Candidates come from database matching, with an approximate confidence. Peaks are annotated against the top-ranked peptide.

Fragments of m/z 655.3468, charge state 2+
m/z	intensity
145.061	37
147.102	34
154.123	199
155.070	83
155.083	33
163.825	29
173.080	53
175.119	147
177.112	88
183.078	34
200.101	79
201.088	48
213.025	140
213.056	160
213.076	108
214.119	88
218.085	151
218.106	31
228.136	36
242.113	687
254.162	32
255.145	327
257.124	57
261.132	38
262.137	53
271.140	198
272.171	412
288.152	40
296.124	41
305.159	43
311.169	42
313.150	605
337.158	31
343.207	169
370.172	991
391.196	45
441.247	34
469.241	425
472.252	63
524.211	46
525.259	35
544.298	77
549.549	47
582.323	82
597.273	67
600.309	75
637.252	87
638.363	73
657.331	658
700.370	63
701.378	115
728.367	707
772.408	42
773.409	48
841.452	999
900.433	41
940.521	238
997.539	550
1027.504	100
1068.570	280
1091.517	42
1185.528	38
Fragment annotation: 175.119 (y1 +R), 272.171 (y2 +P), 343.207 (y3 +A), 472.252 (y4 +E), 600.309 (y5 +Q), 657.331 (y6 +G), 728.367 (y7 +A), 841.452 (y8 +L), 940.521 (y9 +V), 997.539 (y10 +G), 1068.570 (y11 +A), 242.113 (b2 +(+42.01)-AQ), 313.150 (b3 +A), 370.172 (b4 +G), 469.241 (b5 +V), 582.323 (b6 +L), 254.162 (y2-H2O), 255.145 (y2-NH3), 296.124 (b3-NH3), 214.119 (a2), 441.247 (a5), 200.101 (internal QA), 201.088 (internal EA), 228.136 (internal AGV), 257.124 (internal QAG)
Proposed peptides:
- (+42.01)-AQAGVLAGQEAPR (confidence 0.99)
Elemental formula: C55H92N18O19 | Explained intensity: 75% | Cleavages seen: 11 of 12 | From protein: Structural maintenance of chromosomes protein (CHLRE_12g493400v5, A0A2K3D1W3) | Location: 2-14 | Species: Chlamydomonas reinhardtii | Measured neutral mass: 1308.679 Da | Stretches of unproven order: A1-Q2

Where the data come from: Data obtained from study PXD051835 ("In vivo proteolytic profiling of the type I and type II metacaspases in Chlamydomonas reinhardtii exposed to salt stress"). Sample organism: Chlamydomonas reinhardtii. The study maps in vivo protease substrates of the two metacaspases (type I and type II) of the green alga Chlamydomonas reinhardtii under standard conditions and salt stress. Wild type and each metacaspase mutant were differentially labelled at protein N-termini, mixed 1:1, and N-terminal peptides enriched, giving four mixed samples (two mutants by two conditions). Conditions of this sample: material: cells; extract: N-terminal peptides enriched by strong cation exchange; mix: wild type (light label) and metacaspase mutant (heavy label). Proteolysis was carried out with trypsin. Fragmentation by HCD; spectra measured on Q Exactive HF.